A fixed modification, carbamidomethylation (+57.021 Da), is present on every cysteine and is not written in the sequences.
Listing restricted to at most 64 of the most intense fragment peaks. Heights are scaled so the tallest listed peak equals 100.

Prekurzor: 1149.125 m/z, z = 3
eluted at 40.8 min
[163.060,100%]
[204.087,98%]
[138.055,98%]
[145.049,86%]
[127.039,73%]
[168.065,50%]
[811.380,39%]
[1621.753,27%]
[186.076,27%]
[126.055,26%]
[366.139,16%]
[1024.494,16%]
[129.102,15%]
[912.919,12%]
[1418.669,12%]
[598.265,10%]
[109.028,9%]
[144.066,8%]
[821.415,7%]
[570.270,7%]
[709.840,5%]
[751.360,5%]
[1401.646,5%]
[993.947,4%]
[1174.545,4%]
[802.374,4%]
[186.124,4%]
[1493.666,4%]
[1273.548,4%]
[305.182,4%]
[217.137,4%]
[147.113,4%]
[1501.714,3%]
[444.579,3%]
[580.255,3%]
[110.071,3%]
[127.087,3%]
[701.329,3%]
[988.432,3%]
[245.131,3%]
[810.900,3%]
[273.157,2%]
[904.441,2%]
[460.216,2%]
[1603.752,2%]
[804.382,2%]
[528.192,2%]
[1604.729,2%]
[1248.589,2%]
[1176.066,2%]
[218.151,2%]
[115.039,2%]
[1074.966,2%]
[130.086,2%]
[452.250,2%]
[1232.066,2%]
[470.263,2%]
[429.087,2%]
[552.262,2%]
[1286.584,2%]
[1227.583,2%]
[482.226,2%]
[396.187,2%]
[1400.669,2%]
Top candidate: IMESHPN(+2026.69)GTFSAK, probability 90%
Molecular formula: C137H221N19O80S
Matched intensity: 55%
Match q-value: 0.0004
Protein: Immunoglobulin heavy constant mu (Ighm, P01872)
Species: Mus musculus
Labelled peaks: 110.071 imm. H, 129.102 y1-H2O, 130.086 y1-NH3, 138.055 HexNAc fragment oxonium, 144.066 HexNAc fragment oxonium, 147.113 y1, 168.065 HexNAc-2H2O oxonium, 186.076 HexNAc-H2O oxonium, 204.087 HexNAc oxonium, 217.137 a2, 218.151 y2, 245.131 b2, 305.182 y3, 366.139 HexHexNAc oxonium, 452.250 y4, 528.192 Hex2HexNAc oxonium, 570.270 a5, 580.255 b5-H2O, 598.265 b5, 709.840 Y0^2+, 804.382 y8-NH3, 811.380 Y1^2+, 821.415 y8, 912.919 Y2^2+, 993.947 Y3^2+, 1074.966 Y4^2+, 1174.545 y11, 1418.669 Y0, 1621.753 Y1

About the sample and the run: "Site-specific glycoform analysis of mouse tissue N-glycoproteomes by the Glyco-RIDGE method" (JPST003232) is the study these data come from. The material is from Mus musculus. Sample details: material: spleen. The protease here was trypsin. Recorded on LTQ Orbitrap Velos.